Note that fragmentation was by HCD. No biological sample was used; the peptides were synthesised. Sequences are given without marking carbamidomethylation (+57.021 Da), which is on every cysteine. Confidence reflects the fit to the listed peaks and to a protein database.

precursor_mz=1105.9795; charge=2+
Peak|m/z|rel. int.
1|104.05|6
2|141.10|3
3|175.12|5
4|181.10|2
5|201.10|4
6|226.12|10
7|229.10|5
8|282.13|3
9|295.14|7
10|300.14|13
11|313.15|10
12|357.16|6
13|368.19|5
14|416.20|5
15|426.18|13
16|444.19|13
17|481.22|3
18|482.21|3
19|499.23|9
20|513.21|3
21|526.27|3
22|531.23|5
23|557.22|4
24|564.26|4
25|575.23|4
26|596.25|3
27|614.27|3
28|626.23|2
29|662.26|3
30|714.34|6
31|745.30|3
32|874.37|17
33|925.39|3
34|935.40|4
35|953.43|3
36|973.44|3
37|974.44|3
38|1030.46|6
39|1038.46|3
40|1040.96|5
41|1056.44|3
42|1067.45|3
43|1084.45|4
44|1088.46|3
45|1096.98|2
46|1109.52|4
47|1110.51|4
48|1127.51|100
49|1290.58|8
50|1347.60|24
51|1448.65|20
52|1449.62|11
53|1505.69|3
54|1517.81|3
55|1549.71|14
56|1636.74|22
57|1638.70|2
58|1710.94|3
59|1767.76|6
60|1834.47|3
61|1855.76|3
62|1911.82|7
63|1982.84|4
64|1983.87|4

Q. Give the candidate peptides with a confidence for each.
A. MPAGSMSTTGYPGVCSTTSYR
Conf.: 0.99

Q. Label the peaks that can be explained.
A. 104.05 is immonium M, 175.12 is y1, 201.10 is a2, 226.12 is internal PAG, 229.10 is b2, 282.13 is b3-H2O, 300.14 is b3, 313.15 is internal PAGS, 357.16 is b4, 416.20 is a5, 426.18 is b5-H2O, 444.19 is b5, 526.27 is y4, 531.23 is internal PAGSMS, 557.22 is b6-H2O, 564.26 is y10²⁺, 575.23 is b6, 662.26 is b7, 714.34 is y6, 745.30 is b8-H2O, 874.37 is y7, 973.44 is y8, 974.44 is y8 13C, 1030.46 is y9, 1084.45 is b11, 1096.98 is precursor-H2O²⁺, 1127.51 is y10, 1290.58 is y11, 1347.60 is y12, 1448.65 is y13, 1549.71 is y14, 1636.74 is y15, 1767.76 is y16, 1855.76 is b19-H2O, 1911.82 is y18, 1982.84 is y19

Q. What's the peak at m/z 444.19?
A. You are looking at b5 at m/z 444.19, which corresponds to the first 5 residues (MPAGS), charge 1+.

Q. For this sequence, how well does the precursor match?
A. Theoretical m/z = 1105.9794, thus error = +0.1 ppm.